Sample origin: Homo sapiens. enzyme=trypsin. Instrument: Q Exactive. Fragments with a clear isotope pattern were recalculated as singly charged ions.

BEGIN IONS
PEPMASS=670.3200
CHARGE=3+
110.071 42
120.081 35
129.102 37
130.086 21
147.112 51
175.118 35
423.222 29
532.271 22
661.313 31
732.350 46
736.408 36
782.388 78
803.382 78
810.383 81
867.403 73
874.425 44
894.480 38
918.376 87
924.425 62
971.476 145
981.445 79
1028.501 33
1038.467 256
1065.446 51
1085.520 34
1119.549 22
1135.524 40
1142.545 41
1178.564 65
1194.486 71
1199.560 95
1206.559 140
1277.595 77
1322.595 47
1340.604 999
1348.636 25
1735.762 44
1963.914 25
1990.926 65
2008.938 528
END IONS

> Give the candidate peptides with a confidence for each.
TGSRPSSHGGGGPAAAEEEVR (very high)

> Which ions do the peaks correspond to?
175.118  y1
532.271  y4
661.313  y5
732.350  y6
803.382  y7
874.425  y8
971.476  y9
1028.501  y10
1085.520  y11
1142.545  y12
1199.560  y13
810.383  b8
867.403  b9
924.425  b10
981.445  b11
1038.467  b12
1135.524  b13
1206.559  b14
1277.595  b15
1348.636  b16
1735.762  b19
782.388  a8
1178.564  a14
2008.938  precursor
110.071  immonium H

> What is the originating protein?
Diacylglycerol O-acyltransferase 1 (DGAT1, O75907), residues 12 to 32.

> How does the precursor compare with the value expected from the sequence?
The error is +1.2 ppm relative to the theoretical m/z of 670.3192.

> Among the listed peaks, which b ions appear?
b8, b9, b10, b11, b12, b13, b14, b15, b16 and b19.